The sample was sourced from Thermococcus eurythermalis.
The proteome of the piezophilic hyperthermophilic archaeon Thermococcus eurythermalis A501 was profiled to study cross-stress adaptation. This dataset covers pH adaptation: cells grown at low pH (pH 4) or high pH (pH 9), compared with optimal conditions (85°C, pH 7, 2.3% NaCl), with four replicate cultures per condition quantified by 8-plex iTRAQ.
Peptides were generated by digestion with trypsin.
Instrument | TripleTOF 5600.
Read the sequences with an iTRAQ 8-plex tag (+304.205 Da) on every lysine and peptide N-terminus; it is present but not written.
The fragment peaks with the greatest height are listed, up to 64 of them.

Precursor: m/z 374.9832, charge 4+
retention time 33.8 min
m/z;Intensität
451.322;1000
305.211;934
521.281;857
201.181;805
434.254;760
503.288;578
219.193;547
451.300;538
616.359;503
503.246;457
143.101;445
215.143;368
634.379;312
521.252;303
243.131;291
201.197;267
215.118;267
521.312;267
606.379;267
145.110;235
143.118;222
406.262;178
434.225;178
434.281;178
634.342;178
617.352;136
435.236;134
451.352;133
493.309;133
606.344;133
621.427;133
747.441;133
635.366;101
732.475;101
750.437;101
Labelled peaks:
- 215.143: internal-LE-CO
- 243.131: internal-LE
- 305.211: intact tag
- 406.262: a(1)
- 434.254: b(1)
- 434.281: y(1)-NH3
- 451.322: y(1)
- 493.309: a(2)
- 503.288: b(2)-H2O
- 521.281: b(2)
- 606.379: a(3)
- 616.359: b(3)-H2O
- 617.352: b(3)-H2O isotope
- 621.427: y(3)
- 634.379: b(3)
- 732.475: y(4)-H2O
- 747.441: b(4)
- 750.437: y(4)
Possible identities:
1. ESLLEGIK: 0.99
Elemental formula: C53[13C]14H117N15[15N]2O20 | Calculated mass: 1495.9071 Da | Precursor error: -2.3 ppm | Matched intensity: 57% | Bonds covered: 6 of 7 | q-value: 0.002 | Source protein: Indolepyruvate oxidoreductase subunit B (TEU_00955, A0A097QRC0) | Protein positions: 163-170 | Protein's organism: Thermococcus eurythermalis | Observed mass: 1495.904 Da | Order taken from the database: G6-I7